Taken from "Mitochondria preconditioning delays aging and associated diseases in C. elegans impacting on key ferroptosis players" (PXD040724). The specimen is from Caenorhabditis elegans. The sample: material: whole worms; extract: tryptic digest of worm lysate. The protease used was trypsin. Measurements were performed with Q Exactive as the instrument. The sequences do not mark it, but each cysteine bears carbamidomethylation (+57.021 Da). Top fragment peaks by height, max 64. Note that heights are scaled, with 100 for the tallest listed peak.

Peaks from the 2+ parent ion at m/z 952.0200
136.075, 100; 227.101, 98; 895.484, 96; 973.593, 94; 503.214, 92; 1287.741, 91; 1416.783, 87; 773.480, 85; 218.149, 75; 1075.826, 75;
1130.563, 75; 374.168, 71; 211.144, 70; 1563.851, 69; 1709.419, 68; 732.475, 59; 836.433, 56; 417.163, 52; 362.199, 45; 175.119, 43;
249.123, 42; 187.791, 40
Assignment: IPEFENSLSIIDTLIAK
Confidence in the match: 0.99
PTMs: none; Calculated monoisotopic mass: 1902.0350 Da; Precursor mass error: -5.0 ppm; Intensity explained: 63%; Backbone bonds with an ion: 8 of 16; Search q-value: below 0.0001; Organism: Caenorhabditis elegans; Observed mass: 1902.025 Da; Order not shown by the fragments: N6-L8, S9-I10, I11-I15, A16-K17
Ion assignments: 227.101 internal PE, 895.484 y16^2+, 973.593 y9, 503.214 internal PEFE, 1287.741 y12, 1416.783 y13, 773.480 y7, 218.149 y2, 1130.563 b10, 374.168 internal PEF, 211.144 b2, 1563.851 y14